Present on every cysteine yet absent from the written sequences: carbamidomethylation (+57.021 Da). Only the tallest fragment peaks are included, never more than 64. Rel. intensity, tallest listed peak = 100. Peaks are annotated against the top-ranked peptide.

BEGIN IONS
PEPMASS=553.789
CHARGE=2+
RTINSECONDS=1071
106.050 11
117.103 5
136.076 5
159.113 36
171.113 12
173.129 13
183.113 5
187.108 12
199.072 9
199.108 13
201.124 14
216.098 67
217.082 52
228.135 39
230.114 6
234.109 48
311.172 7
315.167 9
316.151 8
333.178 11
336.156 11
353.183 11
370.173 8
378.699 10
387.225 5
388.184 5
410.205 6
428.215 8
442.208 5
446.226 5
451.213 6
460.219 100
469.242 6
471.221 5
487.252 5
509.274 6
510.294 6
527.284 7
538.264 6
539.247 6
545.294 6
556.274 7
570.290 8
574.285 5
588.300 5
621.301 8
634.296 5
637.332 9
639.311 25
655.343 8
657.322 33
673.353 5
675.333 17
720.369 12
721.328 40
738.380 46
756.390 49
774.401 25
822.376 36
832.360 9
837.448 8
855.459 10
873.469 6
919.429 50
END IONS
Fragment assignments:
y1: 106.05
a2: 173.13
b2-H2O: 183.11
b2: 201.12
y2-H2O: 216.10
y2-NH3: 217.08
y2: 234.11
b3-H2O: 311.17
y3-H2O: 315.17
y3-NH3: 316.15
y3: 333.18
int(TSVV): 387.23
int(TQGT): 388.18
b5-H2O: 469.24
b5: 487.25
b6-H2O: 570.29
b6: 588.30
b7-H2O: 657.32
b7: 675.33
b8-H2O: 756.39
b8: 774.40
b9-H2O: 855.46
b9: 873.47
Putative peptide: VTQGTTSVVQS - high, 99%
Molecular formula: C45H79N13O19; Calculated monoisotopic mass: 1105.5615 Da; Cleavages seen: 7 of 10; Measured neutral mass: 1105.563 Da; Cleavage: one end was not made by the enzyme

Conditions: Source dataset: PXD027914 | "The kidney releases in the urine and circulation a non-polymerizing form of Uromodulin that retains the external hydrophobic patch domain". Sample from Homo sapiens. Recorded for this sample: method: Orbitrap Fusion Lumos, trypsin digest, EThcD. Peptides were produced with trypsin as the protease. Fragmentation was carried out by HCD.